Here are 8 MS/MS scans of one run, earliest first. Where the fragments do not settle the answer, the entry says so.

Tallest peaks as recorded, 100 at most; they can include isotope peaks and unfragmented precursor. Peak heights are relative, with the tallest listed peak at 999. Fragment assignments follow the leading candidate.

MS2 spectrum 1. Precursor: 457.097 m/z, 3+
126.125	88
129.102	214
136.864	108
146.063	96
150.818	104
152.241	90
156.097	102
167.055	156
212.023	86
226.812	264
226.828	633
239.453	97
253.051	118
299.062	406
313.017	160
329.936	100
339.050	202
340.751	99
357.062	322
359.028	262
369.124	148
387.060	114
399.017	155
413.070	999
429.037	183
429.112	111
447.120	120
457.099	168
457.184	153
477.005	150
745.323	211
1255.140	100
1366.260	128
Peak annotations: no assignments
Rank 1: no peptide assigned

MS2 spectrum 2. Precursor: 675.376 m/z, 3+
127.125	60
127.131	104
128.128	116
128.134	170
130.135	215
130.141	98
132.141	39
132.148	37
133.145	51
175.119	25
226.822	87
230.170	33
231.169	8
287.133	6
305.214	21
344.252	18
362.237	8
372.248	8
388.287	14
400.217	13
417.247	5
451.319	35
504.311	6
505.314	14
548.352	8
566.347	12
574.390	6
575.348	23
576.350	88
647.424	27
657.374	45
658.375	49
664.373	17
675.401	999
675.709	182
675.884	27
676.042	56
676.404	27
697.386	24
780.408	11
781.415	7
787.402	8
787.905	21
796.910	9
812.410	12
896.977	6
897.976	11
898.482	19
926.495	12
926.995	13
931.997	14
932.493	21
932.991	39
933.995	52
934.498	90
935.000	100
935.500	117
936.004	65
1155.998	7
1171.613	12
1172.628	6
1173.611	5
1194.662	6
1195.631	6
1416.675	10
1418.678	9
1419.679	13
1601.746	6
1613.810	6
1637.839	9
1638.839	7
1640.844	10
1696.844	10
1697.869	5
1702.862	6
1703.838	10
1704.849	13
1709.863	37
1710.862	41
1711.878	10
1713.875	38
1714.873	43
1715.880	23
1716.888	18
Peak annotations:
451.319,y_1 +K(+304.21)
566.347,y_2 +D
697.386,y_3 +M
812.410,y_4 +D
362.237,b_1 +(+304.21)-G
780.408,b_5
664.373,b_7++ +K(+304.21)D
787.402,b_9++ +MD
305.214,tag ion
127.125,reporter ion
127.131,reporter ion
128.128,reporter ion
128.134,reporter ion
130.135,reporter ion
130.141,reporter ion
132.141,reporter ion
132.148,reporter ion
133.145,reporter ion
781.415,b_5 isotope
Rank 1: (+304.21)-GTTSEK(+304.21)DMDK(+304.21) - high
Calculated mass: 2023.1077 Da
Share of listed intensity explained: 28%
Cleavages seen: 6 of 9
From protein: Lipoprotein (Bd2427, Q6MKG6)

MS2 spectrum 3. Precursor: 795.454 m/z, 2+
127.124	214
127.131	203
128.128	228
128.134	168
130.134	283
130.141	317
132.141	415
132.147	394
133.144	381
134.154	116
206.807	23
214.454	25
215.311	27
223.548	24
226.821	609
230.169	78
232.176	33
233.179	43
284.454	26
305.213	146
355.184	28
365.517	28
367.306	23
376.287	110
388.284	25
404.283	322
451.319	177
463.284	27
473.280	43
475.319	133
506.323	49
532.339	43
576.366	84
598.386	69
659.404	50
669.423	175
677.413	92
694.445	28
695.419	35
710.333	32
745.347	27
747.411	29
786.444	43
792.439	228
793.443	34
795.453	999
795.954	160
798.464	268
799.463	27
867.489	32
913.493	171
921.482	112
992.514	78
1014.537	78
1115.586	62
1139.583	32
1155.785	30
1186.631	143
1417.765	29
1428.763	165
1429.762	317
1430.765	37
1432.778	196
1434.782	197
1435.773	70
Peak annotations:
451.319,y_1 +K(+304.21)
598.386,y_2 +F
669.423,y_3 +A
798.464,y_4 +E
1014.537,y_6 +SE
576.366,b_3 +(+304.21)-ALS
792.439,b_5 +SE
921.482,b_6 +E
992.514,b_7 +A
1139.583,b_8 +F
786.444,prec-H2O++
795.453,prec++
305.213,tag ion
127.124,reporter ion
127.131,reporter ion
128.128,reporter ion
128.134,reporter ion
130.134,reporter ion
130.141,reporter ion
132.141,reporter ion
132.147,reporter ion
133.144,reporter ion
134.154,reporter ion
793.443,b_5 isotope
795.954,prec++ isotope
799.463,y_4 isotope
Rank 1: (+304.21)-ALSSEEAFK(+304.21) - moderate

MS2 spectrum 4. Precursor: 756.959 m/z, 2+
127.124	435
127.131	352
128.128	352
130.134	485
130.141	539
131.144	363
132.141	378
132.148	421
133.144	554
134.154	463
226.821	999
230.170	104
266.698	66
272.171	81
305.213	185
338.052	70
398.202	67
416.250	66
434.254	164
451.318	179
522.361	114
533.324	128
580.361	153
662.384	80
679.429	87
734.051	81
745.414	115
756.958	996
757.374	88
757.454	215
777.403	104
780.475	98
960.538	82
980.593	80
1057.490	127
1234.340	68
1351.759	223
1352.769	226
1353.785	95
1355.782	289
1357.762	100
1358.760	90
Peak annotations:
451.318,y_1 +K(+304.21)
580.361,y_2 +E
679.429,y_3 +V
780.475,y_4 +T
980.593,y_6 +TV
434.254,b_1 +(+304.21)-E
533.324,b_2 +V
756.958,prec++
305.213,tag ion
127.124,reporter ion
127.131,reporter ion
128.128,reporter ion
130.134,reporter ion
130.141,reporter ion
131.144,reporter ion
132.141,reporter ion
132.148,reporter ion
133.144,reporter ion
134.154,reporter ion
757.454,prec++ isotope
Rank 1: (+304.21)-EVTVTVEK(+304.21) - high
Calculated mass: 1511.9056 Da
Share of listed intensity explained: 67%
Cleavages seen: 6 of 7
From protein: Copper chaperone PCu(A)C (Bd3224, Q6MID7)

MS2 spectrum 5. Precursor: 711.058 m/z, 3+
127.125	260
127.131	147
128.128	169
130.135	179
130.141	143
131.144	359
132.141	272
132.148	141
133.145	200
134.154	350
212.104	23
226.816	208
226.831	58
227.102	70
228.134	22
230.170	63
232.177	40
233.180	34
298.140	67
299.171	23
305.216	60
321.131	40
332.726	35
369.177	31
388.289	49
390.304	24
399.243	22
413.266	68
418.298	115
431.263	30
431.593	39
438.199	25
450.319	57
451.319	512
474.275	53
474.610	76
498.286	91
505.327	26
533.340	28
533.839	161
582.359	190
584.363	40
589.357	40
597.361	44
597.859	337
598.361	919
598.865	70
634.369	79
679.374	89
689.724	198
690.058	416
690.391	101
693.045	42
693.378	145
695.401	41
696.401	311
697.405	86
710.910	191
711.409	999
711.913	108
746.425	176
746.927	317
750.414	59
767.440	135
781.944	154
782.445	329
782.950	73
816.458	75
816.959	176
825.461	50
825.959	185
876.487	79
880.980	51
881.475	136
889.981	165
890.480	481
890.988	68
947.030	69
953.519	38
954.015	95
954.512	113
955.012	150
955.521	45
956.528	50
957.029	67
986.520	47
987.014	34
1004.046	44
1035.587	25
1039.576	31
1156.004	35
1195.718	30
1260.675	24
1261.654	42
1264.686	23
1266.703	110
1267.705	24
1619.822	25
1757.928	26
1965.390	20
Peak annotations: no assignments
Rank 1: no reliable match

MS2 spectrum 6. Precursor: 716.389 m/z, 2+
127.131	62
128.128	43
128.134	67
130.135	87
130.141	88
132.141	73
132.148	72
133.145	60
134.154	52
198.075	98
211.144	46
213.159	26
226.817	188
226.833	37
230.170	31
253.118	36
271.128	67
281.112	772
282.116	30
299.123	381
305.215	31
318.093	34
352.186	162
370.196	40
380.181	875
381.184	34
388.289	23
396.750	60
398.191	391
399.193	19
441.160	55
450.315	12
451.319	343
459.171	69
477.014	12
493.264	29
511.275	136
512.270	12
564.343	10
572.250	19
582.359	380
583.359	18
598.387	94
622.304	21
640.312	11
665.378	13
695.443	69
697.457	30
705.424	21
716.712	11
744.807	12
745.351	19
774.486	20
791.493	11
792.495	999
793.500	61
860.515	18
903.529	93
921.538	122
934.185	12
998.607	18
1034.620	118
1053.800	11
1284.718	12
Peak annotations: no assignments
Rank 1: unidentified

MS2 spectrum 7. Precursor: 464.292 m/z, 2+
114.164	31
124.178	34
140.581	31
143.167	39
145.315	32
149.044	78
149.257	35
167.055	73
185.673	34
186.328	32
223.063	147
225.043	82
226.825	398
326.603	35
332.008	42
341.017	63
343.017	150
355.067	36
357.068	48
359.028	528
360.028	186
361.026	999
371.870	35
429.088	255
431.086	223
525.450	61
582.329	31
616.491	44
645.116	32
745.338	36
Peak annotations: no assignments
Rank 1: no peptide assigned

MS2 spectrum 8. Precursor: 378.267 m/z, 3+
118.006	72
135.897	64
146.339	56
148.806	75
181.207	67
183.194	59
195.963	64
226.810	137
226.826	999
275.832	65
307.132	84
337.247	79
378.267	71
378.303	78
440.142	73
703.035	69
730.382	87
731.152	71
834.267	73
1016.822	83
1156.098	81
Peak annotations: no assignments
Rank 1: no confident match

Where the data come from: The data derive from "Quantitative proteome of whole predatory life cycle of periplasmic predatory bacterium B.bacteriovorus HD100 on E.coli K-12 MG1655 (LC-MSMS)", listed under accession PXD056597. Species of origin: Bdellovibrio bacteriovorus HD100. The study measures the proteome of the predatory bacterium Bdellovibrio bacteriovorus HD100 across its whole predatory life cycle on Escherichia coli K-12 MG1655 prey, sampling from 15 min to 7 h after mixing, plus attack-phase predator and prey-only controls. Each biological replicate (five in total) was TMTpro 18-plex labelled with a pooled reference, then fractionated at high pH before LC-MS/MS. Recorded for this sample: strain: HD100 and K-12 MG1655; material: cell pellet; genotype: wild type; medium: Ca/HEPES buffer. Cleaved with trypsin. For these measurements the instrument was Orbitrap Fusion Lumos.